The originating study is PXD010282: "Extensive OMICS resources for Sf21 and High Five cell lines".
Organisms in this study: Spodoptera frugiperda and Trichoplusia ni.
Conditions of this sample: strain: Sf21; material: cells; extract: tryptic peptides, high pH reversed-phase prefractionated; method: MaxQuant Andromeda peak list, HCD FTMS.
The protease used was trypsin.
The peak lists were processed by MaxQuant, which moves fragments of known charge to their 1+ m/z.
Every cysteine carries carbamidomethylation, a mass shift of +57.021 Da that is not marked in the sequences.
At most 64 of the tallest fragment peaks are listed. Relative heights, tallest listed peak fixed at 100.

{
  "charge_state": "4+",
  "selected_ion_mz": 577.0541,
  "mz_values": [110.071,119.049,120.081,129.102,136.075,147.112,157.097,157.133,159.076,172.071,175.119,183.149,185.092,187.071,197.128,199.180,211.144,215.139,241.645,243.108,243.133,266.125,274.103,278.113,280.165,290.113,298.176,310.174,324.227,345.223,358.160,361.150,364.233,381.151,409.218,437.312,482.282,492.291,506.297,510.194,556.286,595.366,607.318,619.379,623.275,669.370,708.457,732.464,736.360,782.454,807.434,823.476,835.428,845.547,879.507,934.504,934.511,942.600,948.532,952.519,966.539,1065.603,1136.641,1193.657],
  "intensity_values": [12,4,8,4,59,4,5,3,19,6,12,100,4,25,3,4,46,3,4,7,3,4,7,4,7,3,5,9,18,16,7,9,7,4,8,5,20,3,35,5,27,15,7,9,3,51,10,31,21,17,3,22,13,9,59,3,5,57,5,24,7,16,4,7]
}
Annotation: y1 +R at 175.119 | y3 +GL at 345.223 | y4 +H at 482.282 | y4(2+) at 241.645 | y5 +L at 595.366 | y6 +I at 708.457 | y7 +D at 823.476 | y8 +E at 952.519 | y9 +L at 1065.603 | y10 +A at 1136.641 | y11 +G at 1193.657 | b3 +LLH at 364.233 | b4 +Q at 492.291 | b5 +D at 607.318 | b6 +E at 736.360 | b7 +V at 835.428 | y8-H2O at 934.511 | b7-H2O(2+) at 409.218 | a2 at 199.180 | a7 at 807.434 | NGA internal at 243.108 | LED internal at 358.160 | HQD internal at 381.151 | HQDE internal at 510.194 | Imm-H at 110.071 | Imm-Y at 136.075
Peptide: LLHQDEVYNGALEDILHGLR, probability 99%
Modifications: none
Observed mass: 2304.187 Da